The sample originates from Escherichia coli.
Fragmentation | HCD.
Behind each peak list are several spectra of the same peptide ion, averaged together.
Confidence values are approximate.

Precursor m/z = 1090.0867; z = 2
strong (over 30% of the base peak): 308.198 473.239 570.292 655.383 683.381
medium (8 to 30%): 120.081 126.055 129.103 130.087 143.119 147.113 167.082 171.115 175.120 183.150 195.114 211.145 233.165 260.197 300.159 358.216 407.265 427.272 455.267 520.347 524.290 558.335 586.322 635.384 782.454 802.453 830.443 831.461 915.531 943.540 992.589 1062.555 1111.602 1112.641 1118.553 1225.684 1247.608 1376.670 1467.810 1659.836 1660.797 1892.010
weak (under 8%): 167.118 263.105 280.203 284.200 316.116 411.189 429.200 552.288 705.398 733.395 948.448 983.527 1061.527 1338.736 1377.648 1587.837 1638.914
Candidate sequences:
* LGIEEGIELNPPLFDLFLK and a sodium ion in place of a proton (+21.982 Da), position not fixed by the fragments (very strong)
From protein: Phosphoribosylaminoimidazole-succinocarboxamide synthase (purC, P0A7D7)
Organism: Escherichia coli
Labelled peaks: y1 at 147.113, y2 at 260.197, y3 at 407.265, y4 at 520.347, y5 at 635.384, y6 at 782.454, y8 at 992.589, b2 at 171.115, b3 at 284.200, b15 at 1659.836, y1-18 at 129.103, y1-17 at 130.087, a2 at 143.119, int. GIE at 300.159, int. PPL at 308.198, int. PLF at 358.216, int. PPLF at 455.267, int. PLFD at 473.239, int. PPLFD at 570.292, int. PLFDL at 586.322, int. PPLFDL at 683.381, int. PLFDLF at 733.395, imm(F) at 120.081